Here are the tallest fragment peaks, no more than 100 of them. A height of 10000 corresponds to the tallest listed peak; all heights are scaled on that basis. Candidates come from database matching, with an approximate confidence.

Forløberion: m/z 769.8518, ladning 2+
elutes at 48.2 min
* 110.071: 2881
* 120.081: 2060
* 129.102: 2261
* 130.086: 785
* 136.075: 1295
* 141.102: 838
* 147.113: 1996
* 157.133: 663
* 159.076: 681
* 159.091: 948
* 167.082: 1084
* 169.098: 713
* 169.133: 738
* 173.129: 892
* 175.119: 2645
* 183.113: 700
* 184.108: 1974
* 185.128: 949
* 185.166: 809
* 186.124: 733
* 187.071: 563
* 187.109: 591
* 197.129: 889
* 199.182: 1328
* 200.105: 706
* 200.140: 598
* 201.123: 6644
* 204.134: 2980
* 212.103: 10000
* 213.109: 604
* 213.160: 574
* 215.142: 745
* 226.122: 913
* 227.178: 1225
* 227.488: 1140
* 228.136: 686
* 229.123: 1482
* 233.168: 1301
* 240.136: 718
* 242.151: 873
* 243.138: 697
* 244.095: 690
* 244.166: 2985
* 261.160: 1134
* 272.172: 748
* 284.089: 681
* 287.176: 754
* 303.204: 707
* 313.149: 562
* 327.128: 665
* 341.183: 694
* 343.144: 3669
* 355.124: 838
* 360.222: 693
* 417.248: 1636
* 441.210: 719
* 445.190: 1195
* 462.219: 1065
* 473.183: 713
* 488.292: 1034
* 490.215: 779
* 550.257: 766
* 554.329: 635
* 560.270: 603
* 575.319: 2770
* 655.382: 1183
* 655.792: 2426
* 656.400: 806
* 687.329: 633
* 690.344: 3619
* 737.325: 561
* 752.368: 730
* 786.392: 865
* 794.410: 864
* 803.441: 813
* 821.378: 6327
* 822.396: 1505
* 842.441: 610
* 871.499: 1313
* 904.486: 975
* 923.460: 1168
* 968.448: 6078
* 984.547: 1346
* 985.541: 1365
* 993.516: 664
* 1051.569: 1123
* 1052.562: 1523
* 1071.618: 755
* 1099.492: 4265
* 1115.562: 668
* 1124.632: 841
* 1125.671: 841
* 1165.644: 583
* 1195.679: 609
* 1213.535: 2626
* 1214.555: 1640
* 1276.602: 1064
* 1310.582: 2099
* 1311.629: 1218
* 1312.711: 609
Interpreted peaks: 147.113: y1 | 204.134: y2 | 303.204: y3 | 360.222: y4 | 417.248: y5 | 488.292: y6 | 575.319: y7 | 690.344: y8 | 821.378: y9 | 968.448: y10 | 1099.492: y11 | 550.257: y11++ | 1213.535: y12 | 1310.582: y13 | 655.792: y13++ | 229.123: b2 | 129.102: y1-H2O | 130.086: y1-NH3 | 186.124: y2-H2O | 187.109: y2-NH3 | 201.123: a2 | 343.144: int. PNM | 490.215: int. PNMF | 120.081: imm. F
Suggested sequence: DIPNMFMDSAGGVGK (0.99)
Modifications: none
Elemental formula: C65H103N17O22S2
Calculated mass: 1537.6905 Da
Intensity explained: 42%
Source protein: Erlin-2 (ERLIN2, Q1RMU4)
Organism: Bos taurus
Precursor neutral mass: 1537.689 Da
Order not fixed by the main ion series: D1-I2

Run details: This sample is of Bos taurus origin. Proteins were subjected to digestion with trypsin. Peptides were fragmented with HCD and the spectra were recorded on Q Exactive HF.